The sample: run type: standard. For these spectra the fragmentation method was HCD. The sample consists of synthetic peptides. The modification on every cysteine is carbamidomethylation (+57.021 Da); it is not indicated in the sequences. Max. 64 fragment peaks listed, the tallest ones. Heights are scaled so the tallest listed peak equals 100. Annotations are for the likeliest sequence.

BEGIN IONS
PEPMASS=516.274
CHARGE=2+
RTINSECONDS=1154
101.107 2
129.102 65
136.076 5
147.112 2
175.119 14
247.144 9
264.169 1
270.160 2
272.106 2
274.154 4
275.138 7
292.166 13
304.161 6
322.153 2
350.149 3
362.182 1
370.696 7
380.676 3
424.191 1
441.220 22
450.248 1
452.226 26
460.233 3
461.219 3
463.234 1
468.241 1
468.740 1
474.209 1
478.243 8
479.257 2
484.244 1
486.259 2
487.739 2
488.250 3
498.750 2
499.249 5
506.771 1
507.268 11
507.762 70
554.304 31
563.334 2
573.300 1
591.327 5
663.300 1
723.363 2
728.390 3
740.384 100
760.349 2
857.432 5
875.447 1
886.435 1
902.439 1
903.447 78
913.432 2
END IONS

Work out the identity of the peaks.
y1 +R at 175.119, y2 +E at 304.161, y3 +H at 441.220, y4 +L at 554.304, y5 +W at 740.384, y5++ at 370.696, y6 +Y at 903.447, y6++ at 452.226, b2 +KY at 292.166, b3 +W at 478.243, b4 +L at 591.327, b5 +H at 728.390, b6 +E at 857.432, y3-NH3 at 424.191, y5-NH3 at 723.363, y5-NH3++ at 362.182, b2-H2O at 274.154, b2-NH3 at 275.138, b3-H2O at 460.233, b3-NH3 at 461.219, a1 at 101.107, a2 at 264.169, a3 at 450.248, a4 at 563.334, precursor-H2O++ at 507.268, precursor-NH3++ at 507.762, internal-YW-CO at 322.153, internal-YW at 350.149, internal-YWL at 463.234, Y immonium at 136.076

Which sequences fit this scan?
{"KYWLHER": "99%"}

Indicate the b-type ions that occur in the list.
b2, b3, b4, b5 and b6.

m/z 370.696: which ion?
m/z 370.696: y5++, the last 5 residues (WLHER), charge 2+.